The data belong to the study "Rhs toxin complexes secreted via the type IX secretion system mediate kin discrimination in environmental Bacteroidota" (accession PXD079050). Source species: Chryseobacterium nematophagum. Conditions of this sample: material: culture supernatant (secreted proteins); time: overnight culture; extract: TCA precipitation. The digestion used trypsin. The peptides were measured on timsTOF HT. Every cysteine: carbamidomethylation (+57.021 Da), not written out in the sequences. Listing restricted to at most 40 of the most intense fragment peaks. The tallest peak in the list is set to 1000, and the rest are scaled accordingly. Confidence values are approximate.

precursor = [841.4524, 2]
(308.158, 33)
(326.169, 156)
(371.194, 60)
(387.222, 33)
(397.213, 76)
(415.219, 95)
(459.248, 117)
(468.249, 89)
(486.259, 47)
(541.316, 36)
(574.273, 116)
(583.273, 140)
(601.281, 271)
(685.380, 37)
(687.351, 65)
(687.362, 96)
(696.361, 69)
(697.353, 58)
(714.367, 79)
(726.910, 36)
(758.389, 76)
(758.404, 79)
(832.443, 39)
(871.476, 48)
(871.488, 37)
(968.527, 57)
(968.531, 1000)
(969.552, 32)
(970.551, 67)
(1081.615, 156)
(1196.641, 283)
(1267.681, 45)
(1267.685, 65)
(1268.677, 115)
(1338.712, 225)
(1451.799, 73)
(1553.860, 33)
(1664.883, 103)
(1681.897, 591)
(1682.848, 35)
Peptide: ETLAADLPLAIDHFR [0.99]
Formula: C76H120N20O23
Mass error: +4.0 ppm
Matched intensity: 83%
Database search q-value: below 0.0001
Fragment matches:
459.248: y3
574.273: y4
687.362: y5
758.389: y6
871.476: y7
968.531: y8
1081.615: y9
541.316: y9^2
1196.641: y10
1267.681: y11
1338.712: y12
1451.799: y13
415.219: b4
486.259: b5
601.281: b6
714.367: b7
326.169: b3-H2O
397.213: b4-H2O
468.249: b5-H2O
583.273: b6-H2O
696.361: b7-H2O
387.222: a4
832.443: precursor-H2O^2
1681.897: precursor
371.194: int LAAD